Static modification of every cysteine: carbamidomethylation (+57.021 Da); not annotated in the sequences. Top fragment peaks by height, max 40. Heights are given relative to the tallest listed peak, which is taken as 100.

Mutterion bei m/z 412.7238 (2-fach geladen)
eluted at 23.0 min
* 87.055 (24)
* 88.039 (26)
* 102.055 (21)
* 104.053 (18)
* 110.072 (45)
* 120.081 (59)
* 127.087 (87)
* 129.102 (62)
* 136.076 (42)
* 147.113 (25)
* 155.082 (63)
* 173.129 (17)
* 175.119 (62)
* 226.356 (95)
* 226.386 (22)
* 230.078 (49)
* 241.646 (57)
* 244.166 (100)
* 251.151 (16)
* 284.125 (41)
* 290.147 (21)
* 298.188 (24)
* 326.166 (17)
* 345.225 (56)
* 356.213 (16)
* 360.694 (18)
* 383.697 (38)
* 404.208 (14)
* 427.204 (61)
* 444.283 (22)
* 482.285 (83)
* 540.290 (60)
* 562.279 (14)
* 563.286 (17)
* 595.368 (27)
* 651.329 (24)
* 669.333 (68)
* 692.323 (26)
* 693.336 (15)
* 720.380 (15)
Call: NDIHGLR
How sure: highly likely, 95%
Calculated mass: 823.4300 Da | Mass error: +3.6 ppm | Share of listed intensity explained: 30% | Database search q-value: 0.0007 | Protein match: Keratin, type I cytoskeletal 18 (KRT18, P05783) | Location: 180-186 | Neutral mass: 823.433 Da | Cleavage: one end was not made by the enzyme | Order not fixed by the main ion series: N1-D2, G5-L6
Fragment matches: 87.06 = a1, 88.04 = imm D, 110.07 = imm H, 175.12 = y1, 230.08 = b2, 241.65 = y4 2+, 298.19 = y5 2+, 345.23 = y3, 404.21 = p-NH3 2+, 482.29 = y4, 595.37 = y5

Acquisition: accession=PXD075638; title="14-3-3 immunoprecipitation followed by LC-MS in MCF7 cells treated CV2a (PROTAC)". The sample was obtained from Homo sapiens. The study tests whether a molecular glue-based PROTAC (CV2a), linking a 14-3-3/ERα stabilizer to a VHL ligand, stabilizes the 14-3-3/ERα complex in cells. MCF7 cells were treated with vehicle (DMSO) or 10 µM CV2a for 6 or 24 h, and endogenous 14-3-3 was immunoprecipitated and its interactors were profiled by label-free LC-MS/MS. Sample details: strain: MCF7; material: cells; extract: pan-14-3-3 immunoprecipitation. Proteolysis was carried out with trypsin. Peptides were fragmented with HCD and the spectra were recorded on Orbitrap Exploris 480.